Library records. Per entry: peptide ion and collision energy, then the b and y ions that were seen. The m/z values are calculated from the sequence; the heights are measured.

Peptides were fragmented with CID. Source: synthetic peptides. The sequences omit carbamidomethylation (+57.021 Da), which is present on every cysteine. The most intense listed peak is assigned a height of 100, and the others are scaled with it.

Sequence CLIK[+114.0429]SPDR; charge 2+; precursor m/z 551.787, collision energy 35
175.119 8 y1
274.122 38 b2
290.146 1 y2
358.692 15 b5++
387.199 75 y3
415.230 29 y6++
464.731 1 b7++
471.772 4 y7++
474.231 96 y4
629.344 32 b4
716.369 100 y5
829.453 72 y6
928.456 8 b7
942.537 1 y7

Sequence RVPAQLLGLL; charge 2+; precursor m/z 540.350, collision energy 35
245.186 2 y2
256.177 2 b2
302.207 3 y3
389.750 1 b7++
415.292 2 y4
418.261 13 b8++
474.803 100 b9++
528.376 2 y5
552.325 2 b5
665.409 3 b6
778.493 9 b7
824.524 3 y8
835.515 11 b8
948.599 3 b9

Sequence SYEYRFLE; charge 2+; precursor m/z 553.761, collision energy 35
251.103 38 b2
261.145 14 y2
380.145 20 b3
408.213 7 y3
423.693 2 b6++
428.714 6 y6++
480.235 51 b7++
510.245 8 y7++
543.209 7 b4
564.314 15 y4
699.310 17 b5
727.377 50 y5
846.378 14 b6
856.420 100 y6
959.462 79 b7